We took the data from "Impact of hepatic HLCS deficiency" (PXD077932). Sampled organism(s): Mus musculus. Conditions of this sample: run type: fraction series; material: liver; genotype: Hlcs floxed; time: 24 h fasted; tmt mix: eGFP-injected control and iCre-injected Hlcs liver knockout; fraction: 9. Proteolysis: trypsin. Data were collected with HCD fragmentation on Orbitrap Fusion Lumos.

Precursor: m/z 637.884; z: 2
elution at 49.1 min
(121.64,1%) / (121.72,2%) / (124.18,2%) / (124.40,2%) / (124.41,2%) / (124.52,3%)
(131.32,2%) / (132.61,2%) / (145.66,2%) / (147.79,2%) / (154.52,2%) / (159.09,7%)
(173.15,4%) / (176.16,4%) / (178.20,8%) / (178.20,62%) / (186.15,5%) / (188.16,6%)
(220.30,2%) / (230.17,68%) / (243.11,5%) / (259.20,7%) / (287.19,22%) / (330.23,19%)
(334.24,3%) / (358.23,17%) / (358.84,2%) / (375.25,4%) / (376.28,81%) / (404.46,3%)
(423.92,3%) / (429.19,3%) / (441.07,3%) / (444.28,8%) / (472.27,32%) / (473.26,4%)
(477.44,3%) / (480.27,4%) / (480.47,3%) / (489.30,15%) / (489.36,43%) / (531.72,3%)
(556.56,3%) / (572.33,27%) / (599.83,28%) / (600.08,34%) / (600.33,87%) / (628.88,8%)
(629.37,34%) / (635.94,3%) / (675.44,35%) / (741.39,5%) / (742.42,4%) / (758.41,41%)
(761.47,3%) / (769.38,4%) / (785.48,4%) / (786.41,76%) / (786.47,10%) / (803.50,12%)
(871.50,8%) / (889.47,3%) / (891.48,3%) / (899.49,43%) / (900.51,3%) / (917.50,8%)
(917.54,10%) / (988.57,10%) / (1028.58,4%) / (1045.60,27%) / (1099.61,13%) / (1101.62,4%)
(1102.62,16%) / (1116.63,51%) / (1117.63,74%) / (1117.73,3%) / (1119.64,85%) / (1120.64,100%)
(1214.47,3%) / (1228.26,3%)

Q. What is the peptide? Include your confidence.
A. (+229.16)-GANQWIK(+229.16) - 99%

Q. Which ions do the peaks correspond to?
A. b4 at 600.33 | y1 at 376.28 | b5 at 786.41 | cleaved tag at 230.17 | y2 at 489.36 | b6 at 899.49 | a5 at 758.41 | y3 at 675.44 | prec-NH3²⁺ at 629.37 | b3 at 472.27 | a4 at 572.33 | b1 at 287.19 | a2 at 330.23 | b2 at 358.23 | y4 at 803.50 | y4-NH3 at 786.47 | y6 at 988.57 | y5 at 917.54 | a6 at 871.50 | prec-H2O²⁺ at 628.88 | a3 at 444.28 | immonium W at 159.09 | a1 at 259.20 | int. NQ at 243.11 | y4-H2O at 785.48 | b5-NH3 at 769.38 | int. NQW at 429.19 | y5-NH3 at 900.51